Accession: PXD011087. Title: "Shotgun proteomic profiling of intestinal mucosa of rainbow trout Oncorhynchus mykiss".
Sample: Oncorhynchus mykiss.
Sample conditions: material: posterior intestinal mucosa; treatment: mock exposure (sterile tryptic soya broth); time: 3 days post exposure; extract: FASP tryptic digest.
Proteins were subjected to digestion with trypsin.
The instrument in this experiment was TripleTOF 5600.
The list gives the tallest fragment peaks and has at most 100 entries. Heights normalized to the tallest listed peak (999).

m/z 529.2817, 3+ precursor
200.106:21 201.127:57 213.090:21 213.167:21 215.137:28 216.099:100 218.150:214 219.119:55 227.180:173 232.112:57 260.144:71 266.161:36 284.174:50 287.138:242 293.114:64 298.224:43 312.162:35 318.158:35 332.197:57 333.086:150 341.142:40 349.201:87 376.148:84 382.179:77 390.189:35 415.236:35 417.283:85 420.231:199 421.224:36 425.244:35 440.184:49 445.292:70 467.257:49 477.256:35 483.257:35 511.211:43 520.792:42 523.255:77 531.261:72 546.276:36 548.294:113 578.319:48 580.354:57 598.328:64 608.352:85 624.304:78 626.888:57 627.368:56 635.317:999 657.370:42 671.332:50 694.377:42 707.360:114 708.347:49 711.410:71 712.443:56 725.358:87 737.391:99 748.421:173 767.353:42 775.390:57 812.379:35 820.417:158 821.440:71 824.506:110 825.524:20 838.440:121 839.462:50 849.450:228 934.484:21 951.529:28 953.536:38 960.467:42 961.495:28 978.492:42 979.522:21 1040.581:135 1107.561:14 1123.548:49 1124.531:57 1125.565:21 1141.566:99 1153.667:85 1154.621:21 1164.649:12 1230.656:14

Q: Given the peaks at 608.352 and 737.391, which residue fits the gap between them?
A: The spacing of 129.039 matches glutamate (E), whose residue mass is 129.043.

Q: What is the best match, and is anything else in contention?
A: LLAFYETISQAMKA
Probability correct: 99%
Other possibilities: -

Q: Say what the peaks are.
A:
m/z 635.317: y6
m/z 287.138: internal SQA
m/z 849.450: y8
m/z 218.150: y2
m/z 420.231: y4
m/z 227.180: b2
m/z 748.421: y7
m/z 820.417: b7-H2O
m/z 838.440: b7
m/z 548.294: y5
m/z 216.099: internal SQ
m/z 737.391: b6
m/z 1141.566: y10
m/z 608.352: b5
m/z 382.179: internal AFY
m/z 531.261: y5-NH3
m/z 260.144: internal MK
m/z 445.292: b4
m/z 293.114: internal YE
m/z 332.197: internal LAF
m/z 580.354: a5
m/z 201.127: y2-NH3
m/z 1124.531: y10-NH3
m/z 671.332: y12-H2O²⁺
m/z 440.184: internal FYE
m/z 1123.548: y10-H2O
m/z 960.467: y9-H2O
m/z 978.492: y9
m/z 318.158: y6²⁺
m/z 951.529: b8
m/z 200.106: internal QA
Probable co-eluting peptide: DGC[+57.0215]VLSELINSLHK [z=3] - y2 284.174, b3 333.086, y7 824.506, y9 1040.581, y10 1153.667